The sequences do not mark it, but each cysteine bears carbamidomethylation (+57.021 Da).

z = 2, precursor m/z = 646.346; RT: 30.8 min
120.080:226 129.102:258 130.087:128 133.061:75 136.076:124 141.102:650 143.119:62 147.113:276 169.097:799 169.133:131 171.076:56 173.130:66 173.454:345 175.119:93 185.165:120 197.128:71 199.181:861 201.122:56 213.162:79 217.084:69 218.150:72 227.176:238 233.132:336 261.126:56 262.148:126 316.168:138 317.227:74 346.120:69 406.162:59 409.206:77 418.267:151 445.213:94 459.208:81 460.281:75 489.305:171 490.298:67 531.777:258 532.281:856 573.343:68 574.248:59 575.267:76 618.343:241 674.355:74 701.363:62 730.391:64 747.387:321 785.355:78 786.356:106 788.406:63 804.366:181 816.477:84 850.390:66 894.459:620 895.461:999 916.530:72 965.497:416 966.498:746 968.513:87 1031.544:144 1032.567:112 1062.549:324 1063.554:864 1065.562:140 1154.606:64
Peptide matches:
* M[Oxidation]LDTEIIEIAK 0.90
PTMs: oxidation on M1; Calculated monoisotopic mass: 1290.6741 Da; Share of listed intensity explained: 11%; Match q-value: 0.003; Neutral mass: 1290.677 Da
Interpreted peaks:
129.102: y(1)-18
130.087: y(1)-17
147.113: y(1)
197.128: b(2)-64
201.122: y(2)-17
218.150: y(2)
233.132: a(2)
261.126: b(2)
460.281: y(4)
916.530: y(8)
1031.544: y(9)
Further peaks fit a co-eluting peptide: IIPAFEEATGIK/2 at m/z 644.86, with b(2) 227.176, y(4) 418.267, y(5) 489.305, y(6) 618.343, y(7) 747.387, y(8) 894.459, y(9) 965.497, y(10) 1062.549

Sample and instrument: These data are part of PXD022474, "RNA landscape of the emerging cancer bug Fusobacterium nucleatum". Source organism: Fusobacterium nucleatum subsp. nucleatum ATCC 23726. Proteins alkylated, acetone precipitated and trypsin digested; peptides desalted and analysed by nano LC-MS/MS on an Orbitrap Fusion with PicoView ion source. Conditions of this sample: strain: ATCC 23726. Enzyme used for proteolysis: trypsin. The fragmentation method was HCD, and the measurements were made on Orbitrap Fusion.